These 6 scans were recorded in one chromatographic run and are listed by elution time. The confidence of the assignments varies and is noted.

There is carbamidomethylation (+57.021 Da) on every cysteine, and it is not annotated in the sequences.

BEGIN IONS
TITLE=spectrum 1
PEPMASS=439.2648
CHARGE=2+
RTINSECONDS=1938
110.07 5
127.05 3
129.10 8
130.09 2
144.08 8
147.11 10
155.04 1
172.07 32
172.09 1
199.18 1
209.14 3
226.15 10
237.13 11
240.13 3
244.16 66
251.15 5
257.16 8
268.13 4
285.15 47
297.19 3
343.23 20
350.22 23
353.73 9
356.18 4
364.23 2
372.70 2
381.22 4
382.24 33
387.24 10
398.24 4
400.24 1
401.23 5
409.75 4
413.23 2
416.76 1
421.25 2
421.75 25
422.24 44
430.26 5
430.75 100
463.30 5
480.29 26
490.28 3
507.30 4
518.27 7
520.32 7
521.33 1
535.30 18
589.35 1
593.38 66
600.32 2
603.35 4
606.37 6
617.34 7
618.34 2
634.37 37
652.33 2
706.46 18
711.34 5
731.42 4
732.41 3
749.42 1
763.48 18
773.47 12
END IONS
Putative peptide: NGLIHVPK
How sure: very high
Molecular formula: C40H68N12O10 | Precursor error: -3.5 ppm
Peak labels: 430.75 (p-NH3^2+); 593.38 (y5); 244.16 (y2); 285.15 (b3); 634.37 (b6); 382.24 (y7^2+); 172.07 (b2); 480.29 (y4); 350.22 (int. IHV); 343.23 (y3); 535.30 (b5); 706.46 (y6); 763.48 (y7); 237.13 (int. HV); 226.15 (y2-H2O); 147.11 (y1); 353.73 (y6^2+); 257.16 (a3); 129.10 (y1-H2O); 144.08 (a2); 617.34 (b6-NH3); 518.27 (b5-NH3); 606.37 (a6); 430.26 (p-H2O^2+); 110.07 (imm H); 463.30 (int. LIHV); 251.15 (int. IH); 398.24 (b4); 268.13 (b3-NH3); 731.42 (b7); 507.30 (a5); 209.14 (int. HV-CO); 297.19 (y5^2+); 364.23 (int. LIH); 421.25 (int. GLIH); 130.09 (y1-NH3); 155.04 (b2-NH3)

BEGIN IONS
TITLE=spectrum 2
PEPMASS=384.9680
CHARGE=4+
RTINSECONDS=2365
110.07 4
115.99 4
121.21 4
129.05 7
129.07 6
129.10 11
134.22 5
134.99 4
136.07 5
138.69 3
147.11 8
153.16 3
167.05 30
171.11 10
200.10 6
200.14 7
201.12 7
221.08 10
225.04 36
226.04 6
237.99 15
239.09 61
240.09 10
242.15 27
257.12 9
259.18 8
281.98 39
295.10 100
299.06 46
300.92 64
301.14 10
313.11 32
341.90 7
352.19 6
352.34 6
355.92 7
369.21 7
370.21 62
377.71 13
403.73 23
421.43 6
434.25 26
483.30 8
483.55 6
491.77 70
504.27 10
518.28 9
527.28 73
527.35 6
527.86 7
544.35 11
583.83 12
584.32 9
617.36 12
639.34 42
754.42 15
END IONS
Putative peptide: LGAQLADLHLDNKK isolated at M+1
How sure: high
Molecular formula: C67H114N20O21
Peak labels: 527.28 (y9^2+); 491.77 (y8^2+); 370.21 (b4); 639.34 (y11-NH3^2+); 242.15 (b3); 434.25 (y7^2+); 754.42 (y6); 377.71 (y6^2+); 583.83 (y10^2+); 617.36 (y5); 129.10 (y1-H2O); 171.11 (b2); 504.27 (y4); 257.12 (int. GAQ); 518.28 (y9-H2O^2+); 147.11 (y1); 483.30 (b5); 369.21 (y6-NH3^2+); 352.19 (b4-H2O); 110.07 (imm H)

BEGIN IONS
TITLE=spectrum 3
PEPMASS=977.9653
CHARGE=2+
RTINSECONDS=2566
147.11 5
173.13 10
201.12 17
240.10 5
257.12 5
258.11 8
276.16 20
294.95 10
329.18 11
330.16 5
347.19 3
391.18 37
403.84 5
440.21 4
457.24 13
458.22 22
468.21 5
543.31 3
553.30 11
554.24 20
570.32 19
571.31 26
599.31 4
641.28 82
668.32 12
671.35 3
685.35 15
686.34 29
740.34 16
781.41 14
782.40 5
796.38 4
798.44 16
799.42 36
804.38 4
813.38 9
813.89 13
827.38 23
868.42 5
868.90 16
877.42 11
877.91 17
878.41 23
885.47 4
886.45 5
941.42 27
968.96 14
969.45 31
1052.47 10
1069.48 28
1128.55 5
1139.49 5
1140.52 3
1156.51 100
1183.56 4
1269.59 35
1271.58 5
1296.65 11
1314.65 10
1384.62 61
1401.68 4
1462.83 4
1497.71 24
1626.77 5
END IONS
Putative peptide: SLQ[+0.9840]QLDISQNSVSYDEK
How sure: low
Close rivals: SLQQ[+0.9840]LDISQNSVSYDEK (low)
Peak labels for the leading candidate: 1156.51 (y10); 641.28 (y5); 1384.62 (y12); 391.18 (y3); 799.42 (b7); 1269.59 (y11); 969.45 (p-NH3^2+); 686.34 (b6); 1069.48 (y9); 941.42 (y8); 571.31 (b5); 1497.71 (y13); 878.41 (y15^2+ isotope); 827.38 (y7); 458.22 (b4); 276.16 (y2); 201.12 (b2); 877.91 (y15^2+); 868.90 (y15-H2O^2+); 740.34 (y6); 781.41 (b7-H2O); 968.96 (p-H2O^2+); 813.89 (y14^2+ isotope); 668.32 (b6-H2O); 329.18 (int. ISQ); 553.30 (b5-H2O); 1296.65 (b12-H2O); 173.13 (a2); 1314.65 (b12); 813.38 (y14^2+); 258.11 (int. Q[+0.9840]Q); 782.40 (b7-NH3); 886.45 (b8); 147.11 (y1); 1139.49 (y10-NH3); 1128.55 (b10); 330.16 (b3); 804.38 (y14-H2O^2+); 440.21 (b4-H2O); 1401.68 (b13); 543.31 (a5)

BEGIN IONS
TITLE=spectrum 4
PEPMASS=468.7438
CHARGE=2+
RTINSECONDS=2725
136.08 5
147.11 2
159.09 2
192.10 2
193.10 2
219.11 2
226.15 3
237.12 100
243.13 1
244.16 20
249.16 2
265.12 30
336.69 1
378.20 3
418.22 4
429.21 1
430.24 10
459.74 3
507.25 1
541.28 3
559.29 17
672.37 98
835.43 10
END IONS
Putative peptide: TYLEWPK
How sure: moderate
Close rivals: TYLQ[+0.9840]WPK (very low)
Peak labels for the leading candidate: 237.12 (a2); 672.37 (y5); 265.12 (b2); 244.16 (y2); 559.29 (y4); 430.24 (y3); 835.43 (y6); 136.08 (imm Y); 418.22 (y6^2+); 541.28 (y4-H2O); 459.74 (p-H2O^2+); 226.15 (y2-H2O); 378.20 (b3); 147.11 (y1); 159.09 (imm W); 243.13 (int. LE); 507.25 (b4); 429.21 (int. LEW); 336.69 (y5^2+)

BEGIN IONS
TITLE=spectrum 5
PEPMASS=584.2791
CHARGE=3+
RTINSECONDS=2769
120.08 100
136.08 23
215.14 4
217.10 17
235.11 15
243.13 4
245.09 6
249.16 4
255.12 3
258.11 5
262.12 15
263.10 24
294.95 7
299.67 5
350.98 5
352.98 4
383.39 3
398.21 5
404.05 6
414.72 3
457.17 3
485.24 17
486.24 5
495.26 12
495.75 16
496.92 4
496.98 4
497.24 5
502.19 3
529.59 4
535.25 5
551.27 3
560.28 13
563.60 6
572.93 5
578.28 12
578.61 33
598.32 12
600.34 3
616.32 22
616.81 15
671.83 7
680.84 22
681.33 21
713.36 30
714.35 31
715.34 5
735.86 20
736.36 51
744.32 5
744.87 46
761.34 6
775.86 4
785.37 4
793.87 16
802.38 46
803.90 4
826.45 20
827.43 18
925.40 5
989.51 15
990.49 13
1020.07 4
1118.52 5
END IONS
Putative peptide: FN[+0.9840]QELEYLDLSHNK
How sure: high
Close rivals: FNQ[+0.9840]ELEYLDLSHNK (very low)
Molecular formula: C78H115N19O27 | Precursor error: -3.1 ppm
Peak labels for the leading candidate: 120.08 (imm F); 736.36 (y12-NH3^2+); 802.38 (y13^2+); 744.87 (y12^2+); 578.61 (p-NH3^3+); 713.36 (y6); 263.10 (b2); 136.08 (imm Y); 680.84 (y11^2+); 616.32 (y10^2+); 826.45 (y7); 735.86 (y12-H2O^2+); 485.24 (y4); 793.87 (b13-H2O^2+); 989.51 (y8); 235.11 (a2); 578.28 (p-H2O^3+); 495.26 (y8^2+); 598.32 (y5); 671.83 (y11-H2O^2+); 245.09 (b2-H2O); 258.11 (int. QE); 398.21 (y3); 925.40 (b7); 299.67 (y5^2+); 744.32 (b6-H2O); 215.14 (int. EL-CO); 243.13 (int. EL); 496.92 (y12^3+); 502.19 (b4-H2O); 551.27 (y9-NH3^2+)

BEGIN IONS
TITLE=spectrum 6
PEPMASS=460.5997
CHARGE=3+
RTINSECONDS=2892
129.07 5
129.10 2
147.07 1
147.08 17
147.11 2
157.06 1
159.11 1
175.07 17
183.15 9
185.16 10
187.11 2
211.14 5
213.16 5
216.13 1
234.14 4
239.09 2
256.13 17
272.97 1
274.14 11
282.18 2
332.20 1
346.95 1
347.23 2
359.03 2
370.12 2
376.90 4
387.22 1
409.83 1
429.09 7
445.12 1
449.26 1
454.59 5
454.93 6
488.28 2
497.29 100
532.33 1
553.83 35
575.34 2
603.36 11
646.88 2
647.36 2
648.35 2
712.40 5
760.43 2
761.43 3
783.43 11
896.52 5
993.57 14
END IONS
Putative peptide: SSVLPIAHLN[+0.9840]ISK
How sure: very high
Molecular formula: C62H106N16O19 | Precursor error: -3.4 ppm
Peak labels: 497.29 (y9^2+); 553.83 (y10^2+); 175.07 (b2); 147.08 (a2); 256.13 (b3-H2O); 993.57 (y9); 783.43 (y7); 603.36 (y11^2+); 274.14 (b3); 185.16 (int. VL-CO); 183.15 (int. LP-CO); 454.93 (p-H2O^3+ isotope); 213.16 (int. VL); 896.52 (y8); 211.14 (int. LP); 712.40 (y6); 454.59 (p-H2O^3+); 234.14 (y2); 347.23 (y3); 575.34 (y5); 187.11 (int. SV); 282.18 (int. PIA); 646.88 (y12^2+); 147.11 (y1); 129.10 (y1-H2O); 488.28 (y9-H2O^2+); 387.22 (b4); 157.06 (b2-H2O); 159.11 (int. SV-CO); 216.13 (y2-H2O)

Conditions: Source organism: Homo sapiens. The protein sample was treated with trypsin for digestion. Fragmentation technique: HCD.